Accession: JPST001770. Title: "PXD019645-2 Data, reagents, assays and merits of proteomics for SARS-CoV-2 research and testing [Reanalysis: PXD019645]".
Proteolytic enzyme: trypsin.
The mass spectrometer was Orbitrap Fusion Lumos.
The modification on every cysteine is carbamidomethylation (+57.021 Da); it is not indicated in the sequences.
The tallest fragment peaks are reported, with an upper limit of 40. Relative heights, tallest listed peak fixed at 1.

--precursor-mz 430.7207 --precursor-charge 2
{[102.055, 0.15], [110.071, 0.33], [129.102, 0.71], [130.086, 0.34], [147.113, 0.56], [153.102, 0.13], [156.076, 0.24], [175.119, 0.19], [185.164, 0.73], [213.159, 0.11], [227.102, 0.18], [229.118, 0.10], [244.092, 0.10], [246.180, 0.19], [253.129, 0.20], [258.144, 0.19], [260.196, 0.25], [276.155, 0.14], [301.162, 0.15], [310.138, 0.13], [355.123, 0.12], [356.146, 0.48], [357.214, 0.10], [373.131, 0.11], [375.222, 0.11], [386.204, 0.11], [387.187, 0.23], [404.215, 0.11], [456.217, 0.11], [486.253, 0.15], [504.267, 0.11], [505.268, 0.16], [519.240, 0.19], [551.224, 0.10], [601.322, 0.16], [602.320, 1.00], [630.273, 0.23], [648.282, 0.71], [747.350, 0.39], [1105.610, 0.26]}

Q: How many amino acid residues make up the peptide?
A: Residue count: 7.

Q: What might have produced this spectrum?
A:
#1 LVEDQEK - 0.99

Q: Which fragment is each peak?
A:
  147.113 y(1)
  276.155 y(2)
  404.215 y(3)
  519.240 y(4)
  648.282 y(5)
  747.350 y(6)
  213.159 b(2)
  129.102 y(1)-18
  130.086 y(1)-17
  258.144 y(2)-18
  386.204 y(3)-18
  387.187 y(3)-17
  630.273 y(5)-18
  185.164 a(2)
  229.118 VE internal
  244.092 DQ internal
  102.055 immonium E